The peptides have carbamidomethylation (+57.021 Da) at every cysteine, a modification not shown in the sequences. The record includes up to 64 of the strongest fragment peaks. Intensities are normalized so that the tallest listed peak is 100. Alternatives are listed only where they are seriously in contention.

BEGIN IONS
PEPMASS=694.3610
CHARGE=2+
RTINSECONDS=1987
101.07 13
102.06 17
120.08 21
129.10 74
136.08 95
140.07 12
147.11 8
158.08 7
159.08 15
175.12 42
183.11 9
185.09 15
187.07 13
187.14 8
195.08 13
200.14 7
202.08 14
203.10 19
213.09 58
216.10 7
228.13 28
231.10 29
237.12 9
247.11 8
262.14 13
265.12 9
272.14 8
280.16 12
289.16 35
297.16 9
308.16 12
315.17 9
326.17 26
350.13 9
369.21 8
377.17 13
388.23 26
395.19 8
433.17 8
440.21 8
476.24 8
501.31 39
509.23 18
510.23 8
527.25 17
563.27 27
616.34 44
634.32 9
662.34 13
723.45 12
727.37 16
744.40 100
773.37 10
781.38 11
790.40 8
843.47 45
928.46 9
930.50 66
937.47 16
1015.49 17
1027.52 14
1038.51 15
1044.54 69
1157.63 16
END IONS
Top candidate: ETLNSVQDLVNR - 0.99
PTMs: none
Elemental formula: C57H98N18O22
Monoisotopic mass: 1386.7103 Da
Matched intensity: 57%
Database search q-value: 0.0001
Source protein: DUF4476 domain-containing protein (MXAN_5530, Q1D100)
Position in protein: 113-124
Explained peaks:
- Imm-Q, 101.07
- a1+, 102.06
- y1+, 175.12
- int. LN-CO, 200.14
- int. NS, 202.08
- a2+, 203.10
- b2-H2O+, 213.09
- int. LN, 228.13
- b2+, 231.10
- y2-NH3+, 272.14
- y2+, 289.16
- int. LNS-H2O, 297.16
- int. LNS, 315.17
- b3-H2O+, 326.17
- y3+, 388.23
- b4-H2O+, 440.21
- y4+, 501.31
- b5-H2O+, 527.25
- y5+, 616.34
- y6-NH3+, 727.37
- y6+, 744.40
- y7+, 843.47
- y8+, 930.50
- y9-NH3+, 1027.52
- y9+, 1044.54
- y10+, 1157.63

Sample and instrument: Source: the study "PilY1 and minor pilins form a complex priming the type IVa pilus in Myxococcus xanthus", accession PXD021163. The sample was obtained from Myxococcus xanthus DK 1622. Protein cleavage by trypsin. Instrument = Q Exactive.